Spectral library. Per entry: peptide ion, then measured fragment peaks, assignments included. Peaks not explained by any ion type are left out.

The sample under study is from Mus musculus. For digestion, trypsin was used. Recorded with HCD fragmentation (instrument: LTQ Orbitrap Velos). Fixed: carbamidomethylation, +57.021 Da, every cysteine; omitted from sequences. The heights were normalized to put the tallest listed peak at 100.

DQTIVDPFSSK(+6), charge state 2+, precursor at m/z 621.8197
571.318/100 = y5
120.081/66 = immonium F
244.093/40 = b2
327.132/34 = b3-H2O
785.419/33 = y7
999.545/27 = y9
135.123/26 = y1-H2O
327.196/24 = y3
227.067/21 = b2-NH3
345.141/21 = b3
686.346/19 = y6
898.494/14 = y8
553.304/13 = y5-H2O
153.132/10 = y1
226.082/6 = b2-H2O
332.162/6 = internal PFS
101.072/5 = immonium Q
Probability correct: 0.99